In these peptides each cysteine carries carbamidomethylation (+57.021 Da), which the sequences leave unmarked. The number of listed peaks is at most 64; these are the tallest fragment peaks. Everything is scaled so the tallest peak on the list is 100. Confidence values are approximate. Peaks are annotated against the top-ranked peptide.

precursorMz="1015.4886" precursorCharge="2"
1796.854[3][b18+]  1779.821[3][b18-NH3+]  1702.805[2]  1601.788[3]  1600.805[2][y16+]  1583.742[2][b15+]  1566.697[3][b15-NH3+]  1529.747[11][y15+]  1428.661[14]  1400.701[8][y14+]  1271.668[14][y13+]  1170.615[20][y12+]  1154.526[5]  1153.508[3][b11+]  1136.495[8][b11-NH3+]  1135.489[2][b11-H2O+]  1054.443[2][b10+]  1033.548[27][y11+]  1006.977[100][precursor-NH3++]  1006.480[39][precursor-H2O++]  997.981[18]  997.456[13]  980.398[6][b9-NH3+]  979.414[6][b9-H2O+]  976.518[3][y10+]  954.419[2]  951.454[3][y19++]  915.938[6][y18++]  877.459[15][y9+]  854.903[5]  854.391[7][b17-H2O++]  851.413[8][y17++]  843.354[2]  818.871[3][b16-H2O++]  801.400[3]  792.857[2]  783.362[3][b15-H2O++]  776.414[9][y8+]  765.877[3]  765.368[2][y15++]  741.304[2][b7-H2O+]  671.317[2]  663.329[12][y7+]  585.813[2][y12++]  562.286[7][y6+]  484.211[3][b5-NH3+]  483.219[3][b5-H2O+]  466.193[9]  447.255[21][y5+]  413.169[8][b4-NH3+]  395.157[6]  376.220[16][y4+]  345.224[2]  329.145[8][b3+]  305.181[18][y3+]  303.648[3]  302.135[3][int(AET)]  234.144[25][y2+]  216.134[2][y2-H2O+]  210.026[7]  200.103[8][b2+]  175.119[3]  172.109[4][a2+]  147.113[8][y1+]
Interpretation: QAETAEETHGVTLTDAAASK, 99%
Elemental formula: C83H136N24O35 | Calculated monoisotopic mass: 2028.9600 Da | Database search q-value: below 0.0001

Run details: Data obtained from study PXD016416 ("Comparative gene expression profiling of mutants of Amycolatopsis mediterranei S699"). Sample species: Amycolatopsis mediterranei S699. Recorded for this sample: material: cells. Protein digestion was performed with trypsin. Acquired on Q Exactive.